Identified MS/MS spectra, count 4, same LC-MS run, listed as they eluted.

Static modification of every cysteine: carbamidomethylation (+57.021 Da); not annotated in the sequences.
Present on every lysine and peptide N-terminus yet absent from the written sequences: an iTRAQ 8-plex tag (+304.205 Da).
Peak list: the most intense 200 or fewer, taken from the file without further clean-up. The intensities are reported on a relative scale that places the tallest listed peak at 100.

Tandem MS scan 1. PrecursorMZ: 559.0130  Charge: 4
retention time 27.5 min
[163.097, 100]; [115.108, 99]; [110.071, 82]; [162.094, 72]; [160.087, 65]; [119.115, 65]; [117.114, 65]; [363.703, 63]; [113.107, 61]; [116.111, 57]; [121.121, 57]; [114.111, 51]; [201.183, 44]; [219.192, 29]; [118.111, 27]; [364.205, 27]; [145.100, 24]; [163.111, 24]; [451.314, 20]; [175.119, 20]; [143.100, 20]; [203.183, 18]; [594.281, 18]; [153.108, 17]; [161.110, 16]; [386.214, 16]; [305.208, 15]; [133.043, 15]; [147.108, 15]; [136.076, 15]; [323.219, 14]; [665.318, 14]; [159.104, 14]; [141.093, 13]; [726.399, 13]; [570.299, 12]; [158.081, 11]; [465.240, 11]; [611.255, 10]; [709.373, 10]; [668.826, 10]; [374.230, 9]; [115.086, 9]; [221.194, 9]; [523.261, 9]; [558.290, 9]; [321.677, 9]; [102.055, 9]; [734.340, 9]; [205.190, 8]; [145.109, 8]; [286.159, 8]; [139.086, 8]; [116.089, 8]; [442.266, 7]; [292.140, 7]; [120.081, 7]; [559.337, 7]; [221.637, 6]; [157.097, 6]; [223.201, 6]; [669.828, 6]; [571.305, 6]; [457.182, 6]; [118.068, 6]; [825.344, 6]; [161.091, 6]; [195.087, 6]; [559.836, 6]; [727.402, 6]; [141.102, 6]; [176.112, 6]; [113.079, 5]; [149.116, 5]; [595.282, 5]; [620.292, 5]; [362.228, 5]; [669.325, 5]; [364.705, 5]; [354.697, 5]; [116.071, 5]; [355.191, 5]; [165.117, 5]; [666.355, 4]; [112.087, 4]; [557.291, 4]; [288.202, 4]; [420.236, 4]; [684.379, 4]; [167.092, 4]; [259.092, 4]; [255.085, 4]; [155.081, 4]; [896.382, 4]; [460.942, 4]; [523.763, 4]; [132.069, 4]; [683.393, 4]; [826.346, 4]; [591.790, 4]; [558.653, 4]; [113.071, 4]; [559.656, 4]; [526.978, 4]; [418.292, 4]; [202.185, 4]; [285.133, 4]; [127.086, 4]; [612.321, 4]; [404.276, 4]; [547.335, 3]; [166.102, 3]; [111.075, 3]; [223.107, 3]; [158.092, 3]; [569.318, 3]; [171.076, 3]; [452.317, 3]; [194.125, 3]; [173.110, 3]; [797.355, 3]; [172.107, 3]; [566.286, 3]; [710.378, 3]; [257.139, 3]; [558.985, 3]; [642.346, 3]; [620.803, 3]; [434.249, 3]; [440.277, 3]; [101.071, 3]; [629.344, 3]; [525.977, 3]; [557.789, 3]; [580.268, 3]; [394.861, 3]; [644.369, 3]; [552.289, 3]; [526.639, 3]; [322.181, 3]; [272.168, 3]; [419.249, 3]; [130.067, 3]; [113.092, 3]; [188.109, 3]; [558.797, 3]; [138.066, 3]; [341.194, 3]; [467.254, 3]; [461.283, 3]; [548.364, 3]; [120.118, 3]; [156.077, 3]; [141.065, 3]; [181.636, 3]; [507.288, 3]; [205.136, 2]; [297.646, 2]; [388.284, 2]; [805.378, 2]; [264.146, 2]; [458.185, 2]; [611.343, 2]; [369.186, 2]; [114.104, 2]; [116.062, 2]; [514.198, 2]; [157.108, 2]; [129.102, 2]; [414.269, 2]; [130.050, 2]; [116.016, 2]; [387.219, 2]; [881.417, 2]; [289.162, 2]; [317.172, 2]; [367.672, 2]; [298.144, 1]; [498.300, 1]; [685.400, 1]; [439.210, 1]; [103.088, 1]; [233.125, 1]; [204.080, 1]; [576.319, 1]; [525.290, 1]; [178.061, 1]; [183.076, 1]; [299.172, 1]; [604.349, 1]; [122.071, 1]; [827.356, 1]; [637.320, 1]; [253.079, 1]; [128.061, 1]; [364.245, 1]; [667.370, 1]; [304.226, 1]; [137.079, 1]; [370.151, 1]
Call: CEACAPGHFGDPSRPGGR with an M+1 precursor
P(correct): 99%
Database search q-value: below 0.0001; Order taken from the database: F9-D11, S13-R14
Assigned peaks:
y1: 175.119
y3: 289.162
y4: 386.214
y6: 629.344
y7: 726.399
y7++: 363.703
y10++: 523.261
y11++: 591.790
y11+++: 394.861
y12++: 620.292
y13++: 668.826
b1: 465.240
b2: 594.281
b3: 665.318
b4: 825.344
b5: 896.382
y1-H2O: 157.108
y1-NH3: 158.092
y4-NH3: 369.186
y5-NH3: 525.290
y6-H2O: 611.343
y6-NH3: 612.321
y7-NH3: 709.373
y7-H2O++: 354.697
y7-NH3++: 355.191
y9-NH3: 881.417
a2: 566.286
a3: 637.320
a4: 797.355
int(PGH): 292.140
int(PSR): 341.194
int(PGHF): 439.210
int(HFGD): 457.182
int(PSRPGG): 552.289
int(PGHFGD): 611.255
imm(E): 102.055
imm(H): 110.071
imm(R-NH3): 112.087
imm(C(cam)): 133.043
reporter: 113.107
reporter: 114.104
reporter: 114.111
reporter: 115.108
reporter: 116.111
reporter: 117.114
reporter: 118.111
reporter: 119.115
reporter: 120.118
reporter: 121.121
imm(H) isotope: 111.075
y7++ isotope: 364.205
y7++ 2nd isotope: 364.705
y4 isotope: 387.219
int(HFGD) isotope: 458.185
y10++ isotope: 523.763
b2 isotope: 595.282
y13++ isotope: 669.325
y13++ 2nd isotope: 669.828
y7-NH3 isotope: 710.378
y7 isotope: 727.402
b4 isotope: 826.346
b4 2nd isotope: 827.356

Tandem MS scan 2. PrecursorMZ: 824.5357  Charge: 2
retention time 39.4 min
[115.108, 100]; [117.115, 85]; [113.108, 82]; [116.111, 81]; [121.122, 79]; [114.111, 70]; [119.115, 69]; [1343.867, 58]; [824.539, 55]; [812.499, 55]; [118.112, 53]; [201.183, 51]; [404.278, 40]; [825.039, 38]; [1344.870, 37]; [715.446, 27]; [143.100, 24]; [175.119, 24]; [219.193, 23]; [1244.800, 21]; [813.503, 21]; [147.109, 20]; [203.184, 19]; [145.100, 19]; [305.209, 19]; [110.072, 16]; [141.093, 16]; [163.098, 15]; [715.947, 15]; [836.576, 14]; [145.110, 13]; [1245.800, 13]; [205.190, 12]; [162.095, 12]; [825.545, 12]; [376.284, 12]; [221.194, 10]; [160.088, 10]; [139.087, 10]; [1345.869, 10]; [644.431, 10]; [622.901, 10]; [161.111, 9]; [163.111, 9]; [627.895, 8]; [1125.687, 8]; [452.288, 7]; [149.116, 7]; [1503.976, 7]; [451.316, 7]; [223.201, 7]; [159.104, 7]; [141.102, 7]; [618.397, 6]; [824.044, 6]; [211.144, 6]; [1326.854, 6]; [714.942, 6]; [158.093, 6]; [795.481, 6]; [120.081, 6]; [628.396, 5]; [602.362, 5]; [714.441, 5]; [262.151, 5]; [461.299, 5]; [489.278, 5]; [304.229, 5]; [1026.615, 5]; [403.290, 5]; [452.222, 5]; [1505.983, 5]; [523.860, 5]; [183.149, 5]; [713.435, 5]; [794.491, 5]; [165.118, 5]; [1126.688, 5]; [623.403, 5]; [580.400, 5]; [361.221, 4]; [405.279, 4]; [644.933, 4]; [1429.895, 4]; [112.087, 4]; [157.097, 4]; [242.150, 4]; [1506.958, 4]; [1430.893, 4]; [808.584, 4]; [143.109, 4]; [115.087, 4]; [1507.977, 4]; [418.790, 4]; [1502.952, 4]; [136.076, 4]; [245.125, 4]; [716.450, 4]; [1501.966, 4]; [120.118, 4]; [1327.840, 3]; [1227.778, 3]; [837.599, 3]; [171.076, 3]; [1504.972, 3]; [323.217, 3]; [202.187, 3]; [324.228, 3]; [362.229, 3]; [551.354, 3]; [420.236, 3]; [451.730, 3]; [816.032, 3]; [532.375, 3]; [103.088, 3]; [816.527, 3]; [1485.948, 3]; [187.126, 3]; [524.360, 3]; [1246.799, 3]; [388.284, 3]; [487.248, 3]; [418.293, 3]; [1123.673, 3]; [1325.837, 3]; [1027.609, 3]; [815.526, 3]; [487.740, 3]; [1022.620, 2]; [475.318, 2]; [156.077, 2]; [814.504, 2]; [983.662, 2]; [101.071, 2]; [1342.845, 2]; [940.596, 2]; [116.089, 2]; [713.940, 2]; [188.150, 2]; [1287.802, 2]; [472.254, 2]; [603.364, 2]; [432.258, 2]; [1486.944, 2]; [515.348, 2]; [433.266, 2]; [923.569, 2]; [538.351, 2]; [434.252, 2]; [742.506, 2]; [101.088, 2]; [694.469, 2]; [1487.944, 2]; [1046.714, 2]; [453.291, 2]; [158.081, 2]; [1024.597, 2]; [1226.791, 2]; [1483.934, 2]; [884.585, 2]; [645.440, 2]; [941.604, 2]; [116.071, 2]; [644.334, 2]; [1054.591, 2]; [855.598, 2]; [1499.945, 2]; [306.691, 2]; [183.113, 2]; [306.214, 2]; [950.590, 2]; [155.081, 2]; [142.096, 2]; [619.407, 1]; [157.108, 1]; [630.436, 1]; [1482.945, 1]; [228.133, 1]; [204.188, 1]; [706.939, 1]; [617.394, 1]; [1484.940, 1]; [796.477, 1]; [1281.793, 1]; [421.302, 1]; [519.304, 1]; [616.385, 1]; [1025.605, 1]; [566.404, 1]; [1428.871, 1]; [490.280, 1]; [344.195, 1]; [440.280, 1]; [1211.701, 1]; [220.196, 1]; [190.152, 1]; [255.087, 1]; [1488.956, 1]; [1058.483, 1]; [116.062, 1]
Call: VKPLLQVSR
P(correct): 99%
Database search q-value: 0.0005; Order taken from the database: none
Assigned peaks:
y1: 175.119
y2: 262.151
y3: 361.221
y4: 489.278
y5: 602.362
y6: 715.446
y7: 812.499
y8: 1244.800
y8++: 622.901
b1: 404.278
b2: 836.576
b4: 1046.714
b4++: 523.860
b5++: 580.400
b6++: 644.431
y1-H2O: 157.108
y1-NH3: 158.093
y2-NH3: 245.125
y3-NH3: 344.195
y4-NH3: 472.254
y7-H2O: 794.491
y7-NH3: 795.481
y8-H2O: 1226.791
y8-NH3: 1227.778
b4-NH3++: 515.348
a1: 376.284
a2: 808.584
parent-H2O++: 815.526
parent-NH3++: 816.032
parent++: 824.539
int(PLL): 324.228
int(PLLQ): 452.288
int(PLLQV): 551.354
imm(Q): 101.071
imm(R-NH3): 112.087
reporter: 113.108
reporter: 114.111
reporter: 115.108
reporter: 116.111
reporter: 117.115
reporter: 118.112
reporter: 119.115
reporter: 120.118
reporter: 121.122
b1 isotope: 405.279
int(PLLQ) isotope: 453.291
y4 isotope: 490.280
b4++ isotope: 524.360
y5 isotope: 603.364
y8++ isotope: 623.403
b6++ isotope: 644.933
b6++ 2nd isotope: 645.440
y6 isotope: 716.450
y7 isotope: 813.503
y7 2nd isotope: 814.504
parent-NH3++ isotope: 816.527
parent++ isotope: 825.039
parent++ 2nd isotope: 825.545
y8 isotope: 1245.800
y8 2nd isotope: 1246.799

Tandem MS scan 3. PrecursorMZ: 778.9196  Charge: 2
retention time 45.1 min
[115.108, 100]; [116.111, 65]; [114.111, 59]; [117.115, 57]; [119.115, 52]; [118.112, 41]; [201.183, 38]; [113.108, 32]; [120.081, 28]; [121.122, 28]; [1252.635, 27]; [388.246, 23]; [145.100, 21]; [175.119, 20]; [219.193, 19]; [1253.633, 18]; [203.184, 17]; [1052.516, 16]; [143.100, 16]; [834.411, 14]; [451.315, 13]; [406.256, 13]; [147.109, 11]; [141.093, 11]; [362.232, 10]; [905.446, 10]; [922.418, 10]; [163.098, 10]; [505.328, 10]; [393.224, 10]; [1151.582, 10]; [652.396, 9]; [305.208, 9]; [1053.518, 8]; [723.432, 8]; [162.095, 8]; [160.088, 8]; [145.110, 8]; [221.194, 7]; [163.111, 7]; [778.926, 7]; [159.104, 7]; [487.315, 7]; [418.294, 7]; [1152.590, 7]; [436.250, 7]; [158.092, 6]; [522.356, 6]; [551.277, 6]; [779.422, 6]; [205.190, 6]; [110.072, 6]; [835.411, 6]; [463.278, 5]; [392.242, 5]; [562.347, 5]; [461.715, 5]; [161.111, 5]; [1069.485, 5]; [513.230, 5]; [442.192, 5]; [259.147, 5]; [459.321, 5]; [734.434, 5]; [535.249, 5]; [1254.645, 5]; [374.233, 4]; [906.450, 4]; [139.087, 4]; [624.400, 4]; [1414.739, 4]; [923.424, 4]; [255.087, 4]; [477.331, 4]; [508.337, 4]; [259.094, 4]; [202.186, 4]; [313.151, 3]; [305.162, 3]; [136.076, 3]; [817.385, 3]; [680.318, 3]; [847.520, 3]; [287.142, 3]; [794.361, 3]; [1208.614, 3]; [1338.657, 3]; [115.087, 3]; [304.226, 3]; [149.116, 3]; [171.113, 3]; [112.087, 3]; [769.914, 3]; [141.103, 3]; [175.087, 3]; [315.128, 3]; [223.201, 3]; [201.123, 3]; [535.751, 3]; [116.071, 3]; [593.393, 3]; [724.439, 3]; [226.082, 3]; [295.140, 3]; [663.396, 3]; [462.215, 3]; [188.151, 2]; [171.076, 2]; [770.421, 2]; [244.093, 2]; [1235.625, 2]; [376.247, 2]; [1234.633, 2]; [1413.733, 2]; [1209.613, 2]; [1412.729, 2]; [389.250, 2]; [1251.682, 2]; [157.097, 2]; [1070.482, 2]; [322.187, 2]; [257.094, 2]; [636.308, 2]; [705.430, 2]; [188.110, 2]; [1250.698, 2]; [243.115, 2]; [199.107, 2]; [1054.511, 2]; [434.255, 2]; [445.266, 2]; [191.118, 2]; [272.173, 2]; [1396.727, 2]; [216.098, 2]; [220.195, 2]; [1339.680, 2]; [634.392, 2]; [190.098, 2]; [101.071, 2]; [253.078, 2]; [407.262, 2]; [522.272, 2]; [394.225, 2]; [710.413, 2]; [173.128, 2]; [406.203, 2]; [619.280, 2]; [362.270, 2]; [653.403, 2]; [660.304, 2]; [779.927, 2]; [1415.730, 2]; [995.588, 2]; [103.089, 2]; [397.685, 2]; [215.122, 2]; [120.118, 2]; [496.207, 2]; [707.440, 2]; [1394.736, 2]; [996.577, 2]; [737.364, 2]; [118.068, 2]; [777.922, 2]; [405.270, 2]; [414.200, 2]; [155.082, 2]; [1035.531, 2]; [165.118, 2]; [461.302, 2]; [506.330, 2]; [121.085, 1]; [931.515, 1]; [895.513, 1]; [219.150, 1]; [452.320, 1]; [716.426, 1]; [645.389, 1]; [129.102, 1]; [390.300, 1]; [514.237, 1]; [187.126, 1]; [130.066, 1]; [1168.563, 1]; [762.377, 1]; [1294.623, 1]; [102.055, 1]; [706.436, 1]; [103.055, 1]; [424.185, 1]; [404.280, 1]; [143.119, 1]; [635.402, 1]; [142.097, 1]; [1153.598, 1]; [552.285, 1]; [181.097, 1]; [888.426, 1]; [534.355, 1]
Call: TVFAPTNEAFR
P(correct): 99%
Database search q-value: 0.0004; Peptide ends: one end was not made by the enzyme; Order taken from the database: P5-T6, N7-E8
Assigned peaks:
y1: 175.119
y2: 322.187
y3: 393.224
y5: 636.308
y7: 834.411
y8: 905.446
y9: 1052.516
y10: 1151.582
b1: 406.256
b2: 505.328
b3: 652.396
b4: 723.432
y1-NH3: 158.092
y2-NH3: 305.162
y5-NH3: 619.280
y7-NH3: 817.385
y8-NH3: 888.426
b2-H2O: 487.315
b3-H2O: 634.392
a2: 477.331
a3: 624.400
parent-H2O++: 769.914
parent++: 778.926
int(PTN-H2O): 295.140
int(PTN): 313.151
int(NEA): 315.128
int(PTNE): 442.192
int(PTNEA): 513.230
imm(E): 102.055
imm(R-NH3): 112.087
reporter: 113.108
reporter: 114.111
reporter: 115.108
reporter: 116.111
reporter: 117.115
reporter: 118.112
reporter: 119.115
reporter: 120.118
reporter: 121.122
y3 isotope: 394.225
b1 isotope: 407.262
b2 isotope: 506.330
int(PTNEA) isotope: 514.237
b3 isotope: 653.403
b4 isotope: 724.439
parent-H2O++ isotope: 770.421
parent++ isotope: 779.422
parent++ 2nd isotope: 779.927
y7 isotope: 835.411
y8 isotope: 906.450
y9 isotope: 1053.518
y10 isotope: 1152.590
y10 2nd isotope: 1153.598

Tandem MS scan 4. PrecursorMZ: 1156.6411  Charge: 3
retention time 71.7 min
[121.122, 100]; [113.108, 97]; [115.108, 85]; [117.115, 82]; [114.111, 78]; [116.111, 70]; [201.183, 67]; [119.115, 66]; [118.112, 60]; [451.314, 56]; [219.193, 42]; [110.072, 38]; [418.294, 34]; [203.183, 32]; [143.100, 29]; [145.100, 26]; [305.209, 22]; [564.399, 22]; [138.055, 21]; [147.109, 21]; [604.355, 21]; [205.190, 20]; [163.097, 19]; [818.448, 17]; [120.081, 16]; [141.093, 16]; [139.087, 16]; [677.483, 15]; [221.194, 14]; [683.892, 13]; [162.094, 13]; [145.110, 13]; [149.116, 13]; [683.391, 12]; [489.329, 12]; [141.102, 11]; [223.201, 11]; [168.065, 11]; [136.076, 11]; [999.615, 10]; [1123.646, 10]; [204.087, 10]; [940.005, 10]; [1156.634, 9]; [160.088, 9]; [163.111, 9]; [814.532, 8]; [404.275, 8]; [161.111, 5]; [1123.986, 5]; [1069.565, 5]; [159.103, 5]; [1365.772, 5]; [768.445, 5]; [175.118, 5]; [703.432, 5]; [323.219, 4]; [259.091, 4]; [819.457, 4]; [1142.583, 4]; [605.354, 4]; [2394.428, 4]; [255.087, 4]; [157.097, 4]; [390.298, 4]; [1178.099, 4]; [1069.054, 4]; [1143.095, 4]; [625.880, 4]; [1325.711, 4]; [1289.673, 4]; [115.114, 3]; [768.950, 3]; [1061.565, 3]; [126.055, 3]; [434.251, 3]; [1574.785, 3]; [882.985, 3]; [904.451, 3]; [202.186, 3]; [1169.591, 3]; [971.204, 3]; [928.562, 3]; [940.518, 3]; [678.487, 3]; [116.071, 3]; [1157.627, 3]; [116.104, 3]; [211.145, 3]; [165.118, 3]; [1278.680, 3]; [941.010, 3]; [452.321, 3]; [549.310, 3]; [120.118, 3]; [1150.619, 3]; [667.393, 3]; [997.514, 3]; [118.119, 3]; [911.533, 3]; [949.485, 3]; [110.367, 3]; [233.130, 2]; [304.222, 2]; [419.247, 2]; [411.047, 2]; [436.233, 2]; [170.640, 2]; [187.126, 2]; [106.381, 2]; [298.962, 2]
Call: LADVDKDGLLDDEEFALANHLIK with an M+1 precursor
P(correct): 98%
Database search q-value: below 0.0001; Order taken from the database: G8-L9, L10-D12, A18-N19
Assigned peaks:
y1: 451.314
y2: 564.399
y3: 677.483
y4: 814.532
y6: 999.615
b1: 418.294
b2: 489.329
b3: 604.355
b4: 703.432
b5: 818.448
b6++: 625.880
b7: 1365.772
b7++: 683.391
b9++: 768.445
b12++: 940.005
b14++: 1069.054
b15++: 1142.583
b16++: 1178.099
b16-NH3++: 1169.591
a1: 390.298
parent-NH3+++: 1150.619
int(KDG): 605.354
imm(H): 110.072
cleaved tag: 305.209
reporter: 113.108
reporter: 114.111
reporter: 115.108
reporter: 115.114
reporter: 116.104
reporter: 116.111
reporter: 117.115
reporter: 118.112
reporter: 118.119
reporter: 119.115
reporter: 120.118
reporter: 121.122
y1 isotope: 452.321
y3 isotope: 678.487
b7++ isotope: 683.892
b9++ isotope: 768.950
b5 isotope: 819.457
b14++ isotope: 1069.565

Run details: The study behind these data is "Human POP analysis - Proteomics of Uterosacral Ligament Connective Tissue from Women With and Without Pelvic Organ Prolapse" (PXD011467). This sample is of Homo sapiens origin. Recorded for this sample: material: uterosacral ligament connective tissue. Enzyme: trypsin. What were the spectra measured on? Q Exactive.